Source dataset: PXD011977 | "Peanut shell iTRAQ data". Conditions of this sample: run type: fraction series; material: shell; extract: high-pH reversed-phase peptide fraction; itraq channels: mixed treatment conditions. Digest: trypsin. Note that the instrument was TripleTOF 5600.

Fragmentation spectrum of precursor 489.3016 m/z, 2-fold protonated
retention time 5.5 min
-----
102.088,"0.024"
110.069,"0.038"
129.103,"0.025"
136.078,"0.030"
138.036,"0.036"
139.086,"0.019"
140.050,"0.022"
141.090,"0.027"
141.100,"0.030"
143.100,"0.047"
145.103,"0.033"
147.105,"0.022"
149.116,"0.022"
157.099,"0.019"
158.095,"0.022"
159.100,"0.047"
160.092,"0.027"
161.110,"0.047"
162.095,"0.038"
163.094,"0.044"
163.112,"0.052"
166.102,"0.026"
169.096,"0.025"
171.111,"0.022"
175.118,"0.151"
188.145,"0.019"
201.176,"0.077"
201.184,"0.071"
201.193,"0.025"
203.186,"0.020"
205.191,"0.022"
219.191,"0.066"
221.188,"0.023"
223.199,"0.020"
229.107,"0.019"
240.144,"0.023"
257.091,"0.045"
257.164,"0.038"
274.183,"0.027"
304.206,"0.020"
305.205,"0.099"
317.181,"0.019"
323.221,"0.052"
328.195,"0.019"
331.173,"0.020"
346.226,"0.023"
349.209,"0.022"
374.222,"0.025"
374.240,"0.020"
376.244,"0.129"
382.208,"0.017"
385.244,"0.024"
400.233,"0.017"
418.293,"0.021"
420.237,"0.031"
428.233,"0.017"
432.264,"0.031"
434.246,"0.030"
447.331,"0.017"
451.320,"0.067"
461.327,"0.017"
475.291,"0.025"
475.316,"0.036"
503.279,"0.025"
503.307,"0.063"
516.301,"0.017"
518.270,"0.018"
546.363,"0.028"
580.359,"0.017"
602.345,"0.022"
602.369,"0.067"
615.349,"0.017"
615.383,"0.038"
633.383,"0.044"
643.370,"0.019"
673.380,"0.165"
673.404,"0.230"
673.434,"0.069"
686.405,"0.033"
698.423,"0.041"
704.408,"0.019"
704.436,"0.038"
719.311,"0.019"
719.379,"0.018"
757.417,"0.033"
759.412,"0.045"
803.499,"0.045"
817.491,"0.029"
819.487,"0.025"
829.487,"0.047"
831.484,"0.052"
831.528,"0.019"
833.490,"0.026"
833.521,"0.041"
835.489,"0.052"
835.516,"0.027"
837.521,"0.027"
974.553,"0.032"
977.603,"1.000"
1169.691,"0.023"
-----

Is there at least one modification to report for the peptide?
Yes. Modification entry: an iTRAQ 8-plex tag on the N-terminus.

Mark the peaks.
y1+ (175.118) | y2+ (274.183) | y4+ (432.264) | y5+ (503.307) | y6+ (602.369) | b1+ (376.244) | b2+ (475.316) | b3+ (546.363) | b4+ (633.383) | b5+ (704.436) | b6+ (803.499) | y1-NH3+ (158.095) | y2-NH3+ (257.164) | y3-NH3+ (328.195) | b4-H2O+ (615.383) | b5-H2O+ (686.405) | a2+ (447.331) | precursor+ (977.603)

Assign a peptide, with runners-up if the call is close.
(+304.21)-AVASAVR
Estimated probability: 0.99

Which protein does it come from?
T-complex protein 1 subunit delta (Ahy_B03g062418, A0A444ZUB2), residues 37 to 43 (shared; other genes: 1).

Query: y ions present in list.
y1, y2, y4, y5 and y6.

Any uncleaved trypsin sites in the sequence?
No missed cleavages.

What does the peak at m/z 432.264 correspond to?
The m/z 432.264 peak is y4+, meaning the last 4 residues (SAVR), charge 1+.